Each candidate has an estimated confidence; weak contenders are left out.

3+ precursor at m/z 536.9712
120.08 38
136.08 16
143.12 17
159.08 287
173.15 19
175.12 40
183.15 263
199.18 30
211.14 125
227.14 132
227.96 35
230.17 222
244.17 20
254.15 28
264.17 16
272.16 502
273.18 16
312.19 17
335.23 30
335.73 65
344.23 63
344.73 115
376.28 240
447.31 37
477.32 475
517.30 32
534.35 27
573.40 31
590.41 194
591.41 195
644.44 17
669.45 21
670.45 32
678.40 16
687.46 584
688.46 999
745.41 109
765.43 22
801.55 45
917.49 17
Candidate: [TMT6plex]-TWIDVSGSSAK[TMT6plex] (90%)
Chemical formula: C66[13C]8H119N15[15N]2O22 | Calculated monoisotopic mass: 1607.8925 Da | Observed mass: 1607.892 Da | Order taken from the database: T1-W2, I3-D4, G7-S8
Annotated peaks: 376.28 y1, 230.17 tag ion, 745.41 b4, 447.31 y2, 517.30 b2, 534.35 y3, 765.43 y6, 678.40 y5

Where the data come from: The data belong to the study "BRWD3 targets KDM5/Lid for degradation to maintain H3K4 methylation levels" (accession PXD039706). The sample was obtained from Drosophila melanogaster. Sample details: material: embryos; time: 18-24 h after egg laying; extract: anti-HA immunoprecipitation; mixed conditions: BRWD3-HA IP and Oregon-R control IP, 3 replicates each. Proteolysis was carried out with trypsin. Measured on Orbitrap Fusion (HCD).